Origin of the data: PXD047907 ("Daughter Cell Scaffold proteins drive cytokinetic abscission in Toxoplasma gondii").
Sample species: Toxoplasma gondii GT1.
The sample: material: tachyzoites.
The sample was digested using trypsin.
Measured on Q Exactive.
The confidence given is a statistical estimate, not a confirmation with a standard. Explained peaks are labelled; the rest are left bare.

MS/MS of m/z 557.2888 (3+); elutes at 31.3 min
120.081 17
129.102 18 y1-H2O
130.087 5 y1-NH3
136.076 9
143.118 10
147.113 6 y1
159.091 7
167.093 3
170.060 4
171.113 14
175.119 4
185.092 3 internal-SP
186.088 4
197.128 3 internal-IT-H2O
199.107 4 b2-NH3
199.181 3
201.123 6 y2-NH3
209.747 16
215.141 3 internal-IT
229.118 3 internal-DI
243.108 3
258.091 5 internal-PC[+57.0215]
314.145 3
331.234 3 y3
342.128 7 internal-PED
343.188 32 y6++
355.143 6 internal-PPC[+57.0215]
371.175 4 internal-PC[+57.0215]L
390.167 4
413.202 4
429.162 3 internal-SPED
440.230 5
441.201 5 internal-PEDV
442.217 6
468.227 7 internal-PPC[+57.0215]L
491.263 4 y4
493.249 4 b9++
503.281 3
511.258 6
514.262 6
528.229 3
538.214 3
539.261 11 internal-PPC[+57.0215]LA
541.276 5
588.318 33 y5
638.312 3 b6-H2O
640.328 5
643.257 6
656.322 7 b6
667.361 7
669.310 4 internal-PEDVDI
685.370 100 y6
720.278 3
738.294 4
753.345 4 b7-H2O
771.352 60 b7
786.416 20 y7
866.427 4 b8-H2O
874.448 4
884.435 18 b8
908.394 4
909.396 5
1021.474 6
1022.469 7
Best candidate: KSPEDVDITPPC[+57.0215]LAK (99%)
Elemental formula: C72H120N18O25S
Theoretical neutral mass: 1668.8393 Da
Mass error: +3.2 ppm
Backbone bonds with an ion: 8 of 14
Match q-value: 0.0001
Residues whose order the peaks leave open: K1-V6, L13-A14